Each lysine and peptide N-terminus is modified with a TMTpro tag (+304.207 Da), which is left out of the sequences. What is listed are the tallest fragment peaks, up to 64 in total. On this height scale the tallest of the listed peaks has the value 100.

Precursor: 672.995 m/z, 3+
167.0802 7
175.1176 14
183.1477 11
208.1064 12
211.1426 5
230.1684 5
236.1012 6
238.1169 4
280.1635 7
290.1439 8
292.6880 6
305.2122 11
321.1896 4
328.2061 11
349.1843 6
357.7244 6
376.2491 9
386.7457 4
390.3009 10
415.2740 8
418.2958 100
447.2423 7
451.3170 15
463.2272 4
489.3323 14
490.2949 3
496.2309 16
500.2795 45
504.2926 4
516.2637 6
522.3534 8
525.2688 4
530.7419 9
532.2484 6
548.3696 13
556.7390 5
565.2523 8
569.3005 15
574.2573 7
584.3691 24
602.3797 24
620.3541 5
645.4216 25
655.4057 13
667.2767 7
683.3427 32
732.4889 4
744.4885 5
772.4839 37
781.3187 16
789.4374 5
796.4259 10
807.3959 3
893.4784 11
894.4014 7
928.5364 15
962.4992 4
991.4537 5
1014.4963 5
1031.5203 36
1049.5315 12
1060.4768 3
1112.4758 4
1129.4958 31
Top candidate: IPSAVSS[+79.9663]PLNS[+79.9663]PLDR
Estimated probability: 0.98
Close rivals: none in contention
Formula: C75[13C]7H140N20[15N]2O32P2
Bond coverage: 10 of 14
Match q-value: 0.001
Precursor neutral mass: 2015.963 Da
Peak labels: 175.1176 y(1), 183.1477 internal-PL-CO, 211.1426 internal-PL, 290.1439 y(2), 305.2122 intact tag, 390.3009 a(1), 418.2958 b(1), 447.2423 y(8)-H3PO4²⁺, 496.2309 y(8)²⁺, 500.2795 y(4), 530.7419 y(9)-H3PO4²⁺, 569.3005 y(5)-H3PO4, 574.2573 y(10)-H3PO4²⁺, 584.3691 b(3)-H2O, 602.3797 b(3), 655.4057 b(4)-H2O, 667.2767 y(5), 683.3427 y(6)-H3PO4, 744.4885 a(5), 772.4839 b(5), 781.3187 y(6), 796.4259 y(7)-H3PO4, 893.4784 y(8)-H3PO4, 894.4014 y(7), 928.5364 b(7)-H3PO4, 991.4537 y(8), 1060.4768 y(9)-H3PO4

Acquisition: Experimental condition: fraction: 7. Digested with trypsin. Method used for fragmentation: HCD.